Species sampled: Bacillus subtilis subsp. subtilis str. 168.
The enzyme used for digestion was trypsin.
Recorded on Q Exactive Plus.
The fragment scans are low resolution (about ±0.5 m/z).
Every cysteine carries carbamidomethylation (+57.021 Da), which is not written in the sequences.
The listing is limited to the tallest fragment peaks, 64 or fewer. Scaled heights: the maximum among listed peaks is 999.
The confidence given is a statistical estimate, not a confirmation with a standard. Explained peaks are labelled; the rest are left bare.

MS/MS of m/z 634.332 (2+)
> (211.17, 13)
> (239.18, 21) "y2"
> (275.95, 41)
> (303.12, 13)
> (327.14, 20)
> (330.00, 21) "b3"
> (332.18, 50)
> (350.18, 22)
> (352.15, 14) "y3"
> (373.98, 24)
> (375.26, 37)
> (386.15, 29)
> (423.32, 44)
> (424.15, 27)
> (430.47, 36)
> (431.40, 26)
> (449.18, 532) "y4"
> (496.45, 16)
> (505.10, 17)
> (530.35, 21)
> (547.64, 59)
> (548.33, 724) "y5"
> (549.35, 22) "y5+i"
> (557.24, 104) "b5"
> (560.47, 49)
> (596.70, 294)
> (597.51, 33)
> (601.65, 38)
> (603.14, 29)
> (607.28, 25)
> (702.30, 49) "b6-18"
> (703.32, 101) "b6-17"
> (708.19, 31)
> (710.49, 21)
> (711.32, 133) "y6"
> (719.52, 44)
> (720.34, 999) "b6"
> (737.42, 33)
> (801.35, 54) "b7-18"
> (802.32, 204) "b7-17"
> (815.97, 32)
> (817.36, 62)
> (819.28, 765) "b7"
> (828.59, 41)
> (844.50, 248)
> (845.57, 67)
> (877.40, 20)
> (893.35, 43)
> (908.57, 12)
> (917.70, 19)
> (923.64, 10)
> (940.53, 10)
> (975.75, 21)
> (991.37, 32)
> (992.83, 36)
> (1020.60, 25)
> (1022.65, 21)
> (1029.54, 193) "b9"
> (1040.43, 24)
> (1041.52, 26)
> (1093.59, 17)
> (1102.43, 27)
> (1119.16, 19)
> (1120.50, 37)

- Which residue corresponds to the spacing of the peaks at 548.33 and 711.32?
  A gap of 162.99 fits tyrosine (Y), residue mass 163.06.

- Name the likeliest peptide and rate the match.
  TDLNLYVPLYG - near certain